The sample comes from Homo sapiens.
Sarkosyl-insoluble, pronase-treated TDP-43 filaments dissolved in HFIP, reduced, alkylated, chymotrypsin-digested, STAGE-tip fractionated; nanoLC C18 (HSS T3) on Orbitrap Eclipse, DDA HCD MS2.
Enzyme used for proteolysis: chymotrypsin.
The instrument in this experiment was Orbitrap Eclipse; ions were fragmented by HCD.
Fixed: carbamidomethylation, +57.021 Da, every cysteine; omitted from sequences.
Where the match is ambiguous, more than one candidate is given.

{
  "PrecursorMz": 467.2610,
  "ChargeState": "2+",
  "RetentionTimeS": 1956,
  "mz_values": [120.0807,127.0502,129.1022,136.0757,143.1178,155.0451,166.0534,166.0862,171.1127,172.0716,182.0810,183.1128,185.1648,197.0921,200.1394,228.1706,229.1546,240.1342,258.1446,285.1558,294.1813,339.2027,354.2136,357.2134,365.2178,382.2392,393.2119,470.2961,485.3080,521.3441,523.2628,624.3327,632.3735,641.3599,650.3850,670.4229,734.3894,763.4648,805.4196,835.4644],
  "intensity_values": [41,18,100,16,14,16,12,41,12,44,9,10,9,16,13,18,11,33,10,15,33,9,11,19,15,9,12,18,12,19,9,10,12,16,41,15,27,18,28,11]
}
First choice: KASLDRPF, fairly confident
Mods: none
Elemental formula: C42H68N12O12
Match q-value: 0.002
Protein: Dolichyl-diphosphooligosaccharide--protein glycosyltransferase subunit 2 (RPN2, P04844)
Neutral mass: 932.507 Da
Ions assigned: y1+ +F 166.0862, y6+ 734.3894, y7+ +A 805.4196, b2+ +KA 200.1394, b5++ +SLD 258.1446, b2-NH3+ 183.1128, imm F 120.0807
Apparently also in the isolation window: GNIEKVKF (2+, m/z 467.77): b2+ 172.0716, b3+ 285.1558, y2+ 294.1813, y4+ 521.3441, b6+ 641.3599, y5+ 650.3850